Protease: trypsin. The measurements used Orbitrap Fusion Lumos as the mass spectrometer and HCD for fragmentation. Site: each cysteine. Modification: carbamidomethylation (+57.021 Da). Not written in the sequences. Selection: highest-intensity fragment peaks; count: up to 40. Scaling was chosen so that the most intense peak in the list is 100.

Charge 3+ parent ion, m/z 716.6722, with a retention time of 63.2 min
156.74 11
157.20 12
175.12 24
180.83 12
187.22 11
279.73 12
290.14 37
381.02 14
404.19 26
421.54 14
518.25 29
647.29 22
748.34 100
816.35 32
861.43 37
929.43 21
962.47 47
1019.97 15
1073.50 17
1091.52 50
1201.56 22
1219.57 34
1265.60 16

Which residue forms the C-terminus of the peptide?
It is arginine (R).

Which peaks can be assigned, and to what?
175.12 → y1 +R
290.14 → y2 +D
518.25 → y4 +LD
647.29 → y5 +E
748.34 → y6 +T
861.43 → y7 +L
962.47 → y8 +T
1091.52 → y9 +E
1219.57 → y10 +Q
404.19 → b3 +M[+15.9949]KQ
816.35 → b7
929.43 → b8 +L
1073.50 → y9-18
1201.56 → y10-18

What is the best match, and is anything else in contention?
#1 M[+15.9949]KQPGEELQETLTELDDR (confidence 99%)

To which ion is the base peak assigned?
That peak, m/z 748.34, is y6: the last 6 residues (TELDDR), charge 1+.

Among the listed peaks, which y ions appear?
y1, y2, y4, y5, y6, y7, y8, y9 and y10.

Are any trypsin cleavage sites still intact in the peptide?
The number of missed sites is 1: after K2.